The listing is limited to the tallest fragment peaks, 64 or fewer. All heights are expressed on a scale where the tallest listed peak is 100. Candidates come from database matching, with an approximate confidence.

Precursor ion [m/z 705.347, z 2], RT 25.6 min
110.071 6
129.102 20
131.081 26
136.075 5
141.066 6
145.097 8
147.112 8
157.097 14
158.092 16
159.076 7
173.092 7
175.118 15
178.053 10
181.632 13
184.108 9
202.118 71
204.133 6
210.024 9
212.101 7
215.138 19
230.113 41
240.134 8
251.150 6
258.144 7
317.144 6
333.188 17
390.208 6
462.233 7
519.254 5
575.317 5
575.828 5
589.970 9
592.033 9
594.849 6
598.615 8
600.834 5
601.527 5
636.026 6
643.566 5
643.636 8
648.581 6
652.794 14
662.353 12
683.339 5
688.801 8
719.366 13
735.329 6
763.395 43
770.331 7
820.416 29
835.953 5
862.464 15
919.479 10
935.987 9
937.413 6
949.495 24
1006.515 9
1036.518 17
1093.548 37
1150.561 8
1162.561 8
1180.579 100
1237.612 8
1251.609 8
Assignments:
mz,ion
175.118,y(1) +R
333.188,y(3) +GT
462.233,y(4) +E
575.317,y(5) +L
662.353,y(6) +S
763.395,y(7) +T
862.464,y(8) +V
949.495,y(9) +S
1036.518,y(10) +S
1093.548,y(11) +G
1180.579,y(12) +S
1251.609,y(13) +A
159.076,b(1) +(+57.02)-T
230.113,b(2) +A
317.144,b(3) +S
158.092,y(1)-17
1162.561,y(12)-18
212.101,b(2)-18
131.081,a(1)
202.118,a(2)
Proposed sequence: (+57.02)-TASGSSVTSLEGTR, likely

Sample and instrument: Material from Mus musculus was analysed. Conditions of this sample: material: keratinocytes; genotype: Cre-inducible TurboID-MAP3K1 transgenic. For digestion, trypsin was used. Spectra were recorded on Orbitrap Eclipse using HCD fragmentation.